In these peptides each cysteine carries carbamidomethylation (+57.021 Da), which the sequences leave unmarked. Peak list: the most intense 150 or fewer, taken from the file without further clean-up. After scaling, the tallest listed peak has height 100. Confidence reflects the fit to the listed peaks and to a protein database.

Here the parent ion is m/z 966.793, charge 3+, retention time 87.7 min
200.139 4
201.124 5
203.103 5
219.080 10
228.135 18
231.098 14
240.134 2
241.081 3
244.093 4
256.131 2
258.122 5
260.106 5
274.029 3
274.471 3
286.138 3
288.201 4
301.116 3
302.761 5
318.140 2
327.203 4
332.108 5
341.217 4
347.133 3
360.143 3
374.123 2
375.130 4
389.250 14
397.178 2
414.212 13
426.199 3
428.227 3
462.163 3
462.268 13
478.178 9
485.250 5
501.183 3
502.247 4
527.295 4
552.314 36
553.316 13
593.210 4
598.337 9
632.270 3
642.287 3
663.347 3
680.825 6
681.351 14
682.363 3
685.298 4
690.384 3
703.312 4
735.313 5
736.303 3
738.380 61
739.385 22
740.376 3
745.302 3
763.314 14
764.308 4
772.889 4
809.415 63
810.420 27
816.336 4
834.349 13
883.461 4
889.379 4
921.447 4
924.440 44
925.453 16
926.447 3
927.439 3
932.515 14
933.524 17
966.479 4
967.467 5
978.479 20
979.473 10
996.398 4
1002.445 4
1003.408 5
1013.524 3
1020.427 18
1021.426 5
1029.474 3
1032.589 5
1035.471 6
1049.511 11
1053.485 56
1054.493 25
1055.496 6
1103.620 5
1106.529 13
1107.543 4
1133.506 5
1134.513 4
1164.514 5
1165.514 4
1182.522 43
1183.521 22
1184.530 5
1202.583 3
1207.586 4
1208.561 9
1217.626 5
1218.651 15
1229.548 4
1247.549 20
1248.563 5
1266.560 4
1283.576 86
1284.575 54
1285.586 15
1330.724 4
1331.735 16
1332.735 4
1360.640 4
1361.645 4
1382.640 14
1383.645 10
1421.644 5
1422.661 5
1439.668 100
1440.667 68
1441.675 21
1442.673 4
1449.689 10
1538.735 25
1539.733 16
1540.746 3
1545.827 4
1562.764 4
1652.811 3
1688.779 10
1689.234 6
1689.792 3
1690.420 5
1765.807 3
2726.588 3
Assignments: 288.201: y2 +LR | 389.250: y3 +T | 552.314: y4 +Y | 681.351: y5 +E | 738.380: y6 +G | 809.415: y7 +A | 924.440: y8 +D | 1053.485: y9 +E | 1182.522: y10 +E | 1283.576: y11 +T | 642.287: y11(2+) | 1382.640: y12 +V | 1439.668: y13 +G | 1538.735: y14 +V | 219.080: b2 +MS | 478.178: b4 +MQ | 593.210: b5 +D | 763.314: b7 +GI | 834.349: b8 +A | 1020.427: b9 +W | 1133.506: b10 +L | 1247.549: b11 +N | 1360.640: b12 +L | 663.347: y5-H2O | 1035.471: y9-H2O | 1164.514: y10-H2O | 1266.560: y11-NH3 | 1421.644: y13-H2O | 1202.583: y22-NH3(2+) | 332.108: b3-H2O | 745.302: b7-H2O | 816.336: b8-H2O | 1003.408: b9-NH3 | 1229.548: b11-H2O | 735.313: a7 | 1449.689: precursor(2+) | 200.139: int(LN-CO) | 201.124: int(VT) | 203.103: int(TE-CO) | 228.135: int(LN) | 231.098: int(TE) | 244.093: int(QD) | 258.122: int(AW) | 260.106: int(MQ) | 286.138: int(DGI) | 301.116: int(QDG) | 327.203: int(NLV) | 341.217: int(LNL) | 360.143: int(TEE) | 374.123: int(EED) | 375.130: int(MQD) | 414.212: int(WLN) | 428.227: int(GIAW) | 462.163: int(SMQD) | 485.250: int(AWLN) | 527.295: int(WLNL) | 553.316: y4 iso1 | 739.385: y6 iso1 | 810.420: y7 iso1 | 1021.426: b9 iso1 | 1054.493: y9 iso1 | 1055.496: y9 iso2 | 1134.513: b10 iso1 | 1165.514: y10-H2O iso1 | 1183.521: y10 iso1 | 1184.530: y10 iso2 | 1248.563: b11 iso1 | 1284.575: y11 iso1 | 1285.586: y11 iso2 | 1361.645: b12 iso1 | 1383.645: y12 iso1 | 1440.667: y13 iso1 | 1441.675: y13 iso2 | 1442.673: y13 iso3 | 1539.733: y14 iso1 | 1540.746: y14 iso2
Sequences that fit:
* MSMQDGIAWLNLVGVTEEDAGEYTLR (very high, 99%)
Mods: none | Formula: C125H196N32O43S2 | Matched intensity: 77% | Bond coverage: 21 of 25 | From protein: Stretchin-Mlck, isoform R (Strn-Mlck, A1ZA73) | Precursor neutral mass: 2897.357 Da | Order taken from the database: M1-S2, M3-Q4, G6-I7, L25-R26

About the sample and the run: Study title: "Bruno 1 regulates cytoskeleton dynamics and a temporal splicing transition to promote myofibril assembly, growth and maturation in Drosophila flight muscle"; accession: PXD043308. The material is from Drosophila melanogaster. The proteins had been digested by trypsin. Peptides were fragmented with HCD and the spectra were recorded on Q Exactive HF.